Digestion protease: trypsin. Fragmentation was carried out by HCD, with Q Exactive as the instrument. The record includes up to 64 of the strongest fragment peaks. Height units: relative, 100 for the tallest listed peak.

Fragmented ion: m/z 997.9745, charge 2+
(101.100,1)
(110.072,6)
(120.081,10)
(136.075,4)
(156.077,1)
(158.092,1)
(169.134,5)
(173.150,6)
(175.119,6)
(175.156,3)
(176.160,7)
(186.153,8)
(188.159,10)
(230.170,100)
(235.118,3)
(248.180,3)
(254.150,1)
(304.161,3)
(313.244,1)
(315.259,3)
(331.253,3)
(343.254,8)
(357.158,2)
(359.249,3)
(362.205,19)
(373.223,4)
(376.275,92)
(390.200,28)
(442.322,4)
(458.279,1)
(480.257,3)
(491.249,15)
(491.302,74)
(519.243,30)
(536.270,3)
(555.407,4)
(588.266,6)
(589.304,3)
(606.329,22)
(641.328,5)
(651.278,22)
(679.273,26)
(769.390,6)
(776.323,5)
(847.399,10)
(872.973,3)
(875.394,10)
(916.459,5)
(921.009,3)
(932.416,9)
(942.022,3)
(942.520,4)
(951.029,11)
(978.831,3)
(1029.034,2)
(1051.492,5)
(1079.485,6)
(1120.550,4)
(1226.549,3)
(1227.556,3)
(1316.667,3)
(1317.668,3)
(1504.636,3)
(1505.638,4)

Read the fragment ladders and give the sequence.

The precursor ion at m/z 997.9745 carries charge 2+, so its neutral mass is 1993.934 Da.

From the C-terminus, the y series, with water plus one proton (19.018) as its origin:
y1 376.275: +357.257 = K(+229.16)
y2 491.302: +115.027 = D
y3 606.329: +115.027 = tentatively D
y4 769.390: +163.061 = Y
y5 916.459: +147.069 = F
y7 1120.550: +204.091 = tentatively F + G, order unknown
y9 1316.667: +196.117 = tentatively P + V, order unknown
Gap from the last y ion to MH+: 678.27 = a gap, left open

b ladder, read from the N-terminal end, beginning with a proton (1.007):
b1 390.200: +389.193 = C(+57.02) with the terminal +229.16
b2 519.243: +129.043 = E
b3 679.273: +160.030 = C(+57.02)
b4 776.323: +97.050 = P
b5 875.394: +99.071 = V
b6 932.416: +57.022 = G
b7 1079.485: +147.069 = F
b8 1226.549: +147.064 = F
b10 1504.636: +278.087 = tentatively D + Y, or M + M(+15.99), order unknown
Step from the final b ion to the whole peptide (MH+ - H2O): 472.30 = tentatively D + K(+229.16), order unknown

Sequence with mass gaps: [TMT6plex]-C[Carbamidomethyl]EC[Carbamidomethyl]PVGFFY[115.027]DK[TMT6plex].

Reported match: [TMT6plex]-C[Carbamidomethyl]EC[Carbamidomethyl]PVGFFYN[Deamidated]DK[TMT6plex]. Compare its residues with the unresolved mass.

115.027 Da is N[Deamidated], whose residues add up to 115.027.
Peptide mass: 1993.932 Da (calculated).

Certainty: high
Ions assigned: 376.275 = y1 +K[TMT6plex] | 491.302 = y2 +D | 606.329 = y3 +N[Deamidated] | 769.390 = y4 +Y | 916.459 = y5 +F | 1120.550 = y7 +GF | 1316.667 = y9 +PV | 390.200 = b1 +[TMT6plex]-C[Carbamidomethyl] | 519.243 = b2 +E | 679.273 = b3 +C[Carbamidomethyl] | 776.323 = b4 +P | 875.394 = b5 +V | 932.416 = b6 +G | 1079.485 = b7 +F | 1226.549 = b8 +F | 1504.636 = b10 +YN[Deamidated] | 359.249 = y1-NH3 | 589.304 = y3-NH3 | 362.205 = a1 | 491.249 = a2 | 651.278 = a3 | 847.399 = a5 | 1051.492 = a7 | 254.150 = int. PVG | 357.158 = int. C[Carbamidomethyl]PV | 120.081 = imm F | 136.075 = imm Y | 230.170 = cleaved tag | 1227.556 = b8+i | 1317.668 = y9+i | 1505.638 = b10+i